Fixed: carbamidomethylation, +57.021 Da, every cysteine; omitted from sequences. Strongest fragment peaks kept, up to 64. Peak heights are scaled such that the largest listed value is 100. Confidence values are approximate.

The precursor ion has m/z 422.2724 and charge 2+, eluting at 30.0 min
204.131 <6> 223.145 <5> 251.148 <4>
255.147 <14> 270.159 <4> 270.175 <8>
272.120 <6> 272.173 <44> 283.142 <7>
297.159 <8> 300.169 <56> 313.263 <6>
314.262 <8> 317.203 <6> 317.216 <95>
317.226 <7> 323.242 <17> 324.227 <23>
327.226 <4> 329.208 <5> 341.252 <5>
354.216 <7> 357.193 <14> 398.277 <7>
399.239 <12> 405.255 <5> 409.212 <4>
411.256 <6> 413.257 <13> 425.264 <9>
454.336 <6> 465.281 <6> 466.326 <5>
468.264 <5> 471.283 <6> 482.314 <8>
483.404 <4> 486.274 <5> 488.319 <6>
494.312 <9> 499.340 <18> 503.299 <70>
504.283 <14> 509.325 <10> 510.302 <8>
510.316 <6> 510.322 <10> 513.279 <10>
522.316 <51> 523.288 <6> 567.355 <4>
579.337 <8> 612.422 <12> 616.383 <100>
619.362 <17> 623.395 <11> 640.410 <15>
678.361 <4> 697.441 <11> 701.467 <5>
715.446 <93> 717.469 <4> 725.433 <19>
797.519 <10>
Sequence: KVLWLGK 0.90
Formula: C42H70N10O8; Error: -9.0 ppm; Bond coverage: 6 of 6; Taxon: Caulobacter vibrioides; Precursor neutral mass: 842.530 Da
Annotated peaks: 204.131 y2 | 272.173 LW-CO internal | 300.169 LW internal | 313.263 a3 | 317.216 y3 | 323.242 b3-H2O | 324.227 b3-NH3 | 341.252 b3 | 357.193 WLG internal | 399.239 VLW internal | 486.274 y4-NH3 | 503.299 y4 | 509.325 b4-H2O | 510.302 b4-NH3 | 612.422 a5 | 616.383 y5 | 623.395 b5-NH3 | 640.410 b5 | 697.441 b6 | 715.446 y6

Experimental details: The sample under study is from Caulobacter vibrioides NA1000. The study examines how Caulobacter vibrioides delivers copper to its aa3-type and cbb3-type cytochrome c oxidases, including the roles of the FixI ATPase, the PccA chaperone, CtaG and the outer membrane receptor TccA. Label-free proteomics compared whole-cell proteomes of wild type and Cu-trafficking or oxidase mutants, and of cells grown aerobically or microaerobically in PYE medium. Experimental condition: strain: NA1000; material: whole cells. Protease: trypsin. Instrument used: timsTOF Pro.